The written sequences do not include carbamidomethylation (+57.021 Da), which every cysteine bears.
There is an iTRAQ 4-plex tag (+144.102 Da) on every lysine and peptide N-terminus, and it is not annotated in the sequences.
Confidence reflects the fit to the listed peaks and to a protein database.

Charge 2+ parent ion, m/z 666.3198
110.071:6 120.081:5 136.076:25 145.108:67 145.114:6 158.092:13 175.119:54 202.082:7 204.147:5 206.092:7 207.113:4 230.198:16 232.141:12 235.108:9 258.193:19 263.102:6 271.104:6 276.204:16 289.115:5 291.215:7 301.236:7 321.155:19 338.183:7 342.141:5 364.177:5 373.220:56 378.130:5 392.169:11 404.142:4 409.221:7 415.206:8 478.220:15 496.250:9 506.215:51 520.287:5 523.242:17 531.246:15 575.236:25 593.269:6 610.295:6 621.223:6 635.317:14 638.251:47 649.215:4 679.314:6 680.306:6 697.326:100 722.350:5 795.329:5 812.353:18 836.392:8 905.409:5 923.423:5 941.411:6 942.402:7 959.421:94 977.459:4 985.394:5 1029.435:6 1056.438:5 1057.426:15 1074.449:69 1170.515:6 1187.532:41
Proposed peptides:
1) IN(deam)FDSNSAYR (confident, 99%)
Molecular formula: C55[13C]3H86N15[15N]O20; Error: -1.9 ppm; Bonds covered: 9 of 9; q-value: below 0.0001
Annotation: 697.326 y6, 959.421 y8, 1074.449 y9, 145.108 intact tag, 373.220 b2, 175.119 y1, 136.076 immonium Y, 321.155 y2-NH3, 258.193 b1, 812.353 y7, 230.198 a1, 1057.426 y9-NH3, 635.317 b4, 158.092 y1-NH3, 496.250 y4, 235.108 int. AY, 836.392 b6, 409.221 y3, 942.402 y8-NH3, 202.082 int. SN, 338.183 y2, 593.269 y5-NH3, 610.295 y5, 679.314 y6-H2O, 680.306 y6-NH3, 263.102 int. N(deam)F, 271.104 int. SNS-H2O, 941.411 y8-H2O, 1056.438 y9-H2O, 289.115 int. SNS, 923.423 b7, 520.287 b3, 120.081 immonium F, 378.130 int. N(deam)FD, 795.329 y7-NH3, 905.409 b7-H2O, 722.350 b5, 404.142 int. DSNS, 207.113 int. AY-CO

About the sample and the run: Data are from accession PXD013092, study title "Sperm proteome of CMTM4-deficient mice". The sample is from Mus musculus. The protease used was trypsin. Measured on Q Exactive.